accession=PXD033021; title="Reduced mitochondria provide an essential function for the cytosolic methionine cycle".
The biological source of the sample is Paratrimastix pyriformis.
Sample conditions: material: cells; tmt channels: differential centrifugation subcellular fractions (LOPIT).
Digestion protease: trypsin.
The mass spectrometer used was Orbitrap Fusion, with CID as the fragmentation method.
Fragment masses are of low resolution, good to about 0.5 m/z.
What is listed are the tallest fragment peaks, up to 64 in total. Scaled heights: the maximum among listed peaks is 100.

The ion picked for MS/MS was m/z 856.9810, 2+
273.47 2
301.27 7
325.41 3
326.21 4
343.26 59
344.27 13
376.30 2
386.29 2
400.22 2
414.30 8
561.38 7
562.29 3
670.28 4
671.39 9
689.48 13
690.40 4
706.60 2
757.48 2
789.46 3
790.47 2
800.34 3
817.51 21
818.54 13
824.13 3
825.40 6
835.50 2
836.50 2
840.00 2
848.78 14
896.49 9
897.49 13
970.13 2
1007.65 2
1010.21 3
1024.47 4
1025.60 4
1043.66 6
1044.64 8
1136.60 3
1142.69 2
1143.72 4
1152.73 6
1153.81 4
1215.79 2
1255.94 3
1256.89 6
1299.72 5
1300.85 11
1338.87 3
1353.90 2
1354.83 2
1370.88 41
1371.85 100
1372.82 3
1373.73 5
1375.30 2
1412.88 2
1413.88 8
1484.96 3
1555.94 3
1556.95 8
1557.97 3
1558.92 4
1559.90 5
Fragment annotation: 343.26 y3, 1370.88 b10, 817.51 b5, 848.78 precursor-NH3++, 818.54 b5 M+1, 897.49 b6-NH3, 689.48 b4, 896.49 y8, 671.39 b4-H2O, 414.30 b2, 561.38 b3, 301.27 b1, 1043.66 b7, 1152.73 y10, 1299.72 y11, 690.40 b4 M+1, 1025.60 b7-H2O, 326.21 y3-NH3, 1024.47 y9, 1153.81 y10 M+1, 562.29 b3 M+1, 789.46 a5, 1412.88 y12, 1142.69 b8, 400.22 y7++, 1007.65 y9-NH3, 386.29 a2
Matches:
1. [+229.1629]-ALFQQPEVLDPAR (confidence 99%)
Mods: a TMT 6/10/11-plex tag on the N-terminus
Molecular formula: C75[13C]4H126N19[15N]O22
Theoretical neutral mass: 1711.9460 Da
Matched intensity: 53%
Bonds covered: 9 of 12
Protein: Flap endonuclease 1 (PAPYR_312, A0ABQ8UVE1)
Measured neutral mass: 1711.947 Da